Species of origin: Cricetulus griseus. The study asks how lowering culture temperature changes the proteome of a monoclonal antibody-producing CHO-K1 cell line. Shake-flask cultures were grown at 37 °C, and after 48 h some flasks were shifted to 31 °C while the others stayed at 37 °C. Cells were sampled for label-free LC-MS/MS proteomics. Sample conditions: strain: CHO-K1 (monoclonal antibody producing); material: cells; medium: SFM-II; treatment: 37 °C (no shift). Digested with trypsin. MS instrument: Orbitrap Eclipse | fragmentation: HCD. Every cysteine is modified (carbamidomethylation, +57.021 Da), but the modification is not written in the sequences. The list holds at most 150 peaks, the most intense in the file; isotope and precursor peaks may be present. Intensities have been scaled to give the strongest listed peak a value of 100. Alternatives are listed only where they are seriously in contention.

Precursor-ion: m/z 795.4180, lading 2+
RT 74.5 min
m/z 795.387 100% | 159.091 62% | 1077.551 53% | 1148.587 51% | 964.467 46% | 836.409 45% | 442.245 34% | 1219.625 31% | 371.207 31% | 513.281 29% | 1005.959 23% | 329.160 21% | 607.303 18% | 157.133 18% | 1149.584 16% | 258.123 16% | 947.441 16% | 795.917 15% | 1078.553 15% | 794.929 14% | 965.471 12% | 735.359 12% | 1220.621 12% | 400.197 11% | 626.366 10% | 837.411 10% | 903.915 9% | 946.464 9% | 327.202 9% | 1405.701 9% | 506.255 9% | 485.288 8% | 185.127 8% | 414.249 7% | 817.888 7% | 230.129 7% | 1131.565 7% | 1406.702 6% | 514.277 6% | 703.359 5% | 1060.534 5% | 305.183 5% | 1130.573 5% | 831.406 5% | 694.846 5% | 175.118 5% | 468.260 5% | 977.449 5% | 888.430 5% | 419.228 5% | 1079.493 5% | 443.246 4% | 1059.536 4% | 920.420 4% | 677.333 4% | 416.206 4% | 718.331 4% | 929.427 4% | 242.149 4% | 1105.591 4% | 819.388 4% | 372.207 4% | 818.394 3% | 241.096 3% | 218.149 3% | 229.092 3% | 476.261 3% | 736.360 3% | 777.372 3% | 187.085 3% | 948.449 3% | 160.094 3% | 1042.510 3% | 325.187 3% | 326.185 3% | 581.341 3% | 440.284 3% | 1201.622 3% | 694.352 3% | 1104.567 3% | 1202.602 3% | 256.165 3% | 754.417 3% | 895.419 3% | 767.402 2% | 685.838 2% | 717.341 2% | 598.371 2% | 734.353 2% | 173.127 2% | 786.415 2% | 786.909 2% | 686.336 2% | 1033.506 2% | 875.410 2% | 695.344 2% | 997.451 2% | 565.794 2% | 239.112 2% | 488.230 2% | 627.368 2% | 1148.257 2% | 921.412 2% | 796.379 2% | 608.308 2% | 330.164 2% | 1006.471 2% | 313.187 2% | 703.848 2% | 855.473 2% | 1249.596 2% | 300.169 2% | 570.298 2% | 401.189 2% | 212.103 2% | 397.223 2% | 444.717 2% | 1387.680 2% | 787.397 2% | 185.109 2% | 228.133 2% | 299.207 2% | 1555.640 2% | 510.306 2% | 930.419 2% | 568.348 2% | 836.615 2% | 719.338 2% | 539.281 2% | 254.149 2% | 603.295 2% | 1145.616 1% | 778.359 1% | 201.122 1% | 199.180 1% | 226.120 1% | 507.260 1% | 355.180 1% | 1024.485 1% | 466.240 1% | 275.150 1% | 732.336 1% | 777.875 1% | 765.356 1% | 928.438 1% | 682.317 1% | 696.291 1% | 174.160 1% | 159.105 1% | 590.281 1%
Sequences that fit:
1. AIWAALQTQTSNSAK: secure
Mods: none; Calculated mass: 1588.8209 Da; Mass error: +0.3 ppm; Cleavages seen: 12 of 14; Precursor neutral mass: 1588.821 Da; Order not fixed by the main ion series: A1-I2, A14-K15
What each peak is:
| m/z | ion |
|---|---|
| 218.15 | y2 +AK |
| 305.18 | y3 +S |
| 419.23 | y4 +N |
| 506.26 | y5 +S |
| 607.30 | y6 +T |
| 735.36 | y7 +Q |
| 836.41 | y8 +T |
| 964.47 | y9 +Q |
| 1077.55 | y10 +L |
| 539.28 | y10++ |
| 1148.59 | y11 +A |
| 1219.63 | y12 +A |
| 1405.70 | y13 +W |
| 703.36 | y13++ |
| 185.13 | b2 +AI |
| 371.21 | b3 +W |
| 442.25 | b4 +A |
| 513.28 | b5 +A |
| 626.37 | b6 +L |
| 754.42 | b7 +Q |
| 855.47 | b8 +T |
| 201.12 | y2-NH3 |
| 590.28 | y6-NH3 |
| 718.33 | y7-NH3 |
| 819.39 | y8-NH3 |
| 946.46 | y9-H2O |
| 947.44 | y9-NH3 |
| 1059.54 | y10-H2O |
| 1060.53 | y10-NH3 |
| 1130.57 | y11-H2O |
| 1131.57 | y11-NH3 |
| 565.79 | y11-H2O++ |
| 1201.62 | y12-H2O |
| 1202.60 | y12-NH3 |
| 1387.68 | y13-H2O |
| 694.35 | y13-H2O++ |
| 694.85 | y13-NH3++ |
| 157.13 | a2 |
| 414.25 | a4 |
| 485.29 | a5 |
| 598.37 | a6 |
| 786.42 | prec-H2O++ |
| 230.13 | int WA-CO |
| 242.15 | int LQ |
| 256.17 | int AAL |
| 258.12 | int WA |
| 300.17 | int IW |
| 313.19 | int ALQ |
| 329.16 | int WAA |
| 159.09 | Imm-W |
| 160.09 | Imm-W M+1 |
| 330.16 | int WAA M+1 |
| 372.21 | b3 M+1 |
| 443.25 | b4 M+1 |
| 507.26 | y5 M+1 |
| 608.31 | y6 M+1 |
| 627.37 | b6 M+1 |
| 695.34 | y13-NH3++ M+1 |
| 719.34 | y7-NH3 M+1 |
| 736.36 | y7 M+1 |
| 837.41 | y8 M+1 |
| 948.45 | y9-NH3 M+1 |
| 965.47 | y9 M+1 |
| 1078.55 | y10 M+1 |
| 1149.58 | y11 M+1 |
| 1220.62 | y12 M+1 |
| 1406.70 | y13 M+1 |